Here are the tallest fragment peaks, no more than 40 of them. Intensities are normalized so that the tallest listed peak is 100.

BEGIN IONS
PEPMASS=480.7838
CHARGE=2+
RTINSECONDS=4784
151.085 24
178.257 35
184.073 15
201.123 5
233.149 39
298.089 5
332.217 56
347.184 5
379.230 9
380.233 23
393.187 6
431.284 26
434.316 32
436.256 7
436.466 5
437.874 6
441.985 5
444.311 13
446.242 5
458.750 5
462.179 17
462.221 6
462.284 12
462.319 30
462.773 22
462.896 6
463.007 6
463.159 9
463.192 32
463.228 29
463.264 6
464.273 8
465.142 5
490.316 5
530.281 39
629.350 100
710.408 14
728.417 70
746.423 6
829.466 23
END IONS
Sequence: TLSDIVVTL
Chance of being right: 0.99
Molecular formula: C43H77N9O15
Calculated monoisotopic mass: 959.5539 Da
Cleavages seen: 5 of 8
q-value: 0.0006
From protein: Transcription initiation factor TFIID subunit 8 (TAF8, Q7Z7C8)
Neutral mass: 959.553 Da
Peak assignments:
internal LS 201.123
y(2) 233.149
y(3) 332.217
y(4) 431.284
b(5) 530.281
b(6) 629.350
b(7)-18 710.408
b(7) 728.417
y(7) 746.423
b(8) 829.466

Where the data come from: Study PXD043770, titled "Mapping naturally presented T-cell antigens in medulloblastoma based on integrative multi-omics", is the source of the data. Origin (species): Homo sapiens. Experimental condition: material: brain tumor tissue; clinical group: medulloblastoma; extract: HLA class I immunoprecipitation (W6/32). No protease digestion was performed before the peptides were measured. Mass spectrometer: Orbitrap Fusion Lumos. Fragmentation method: CID.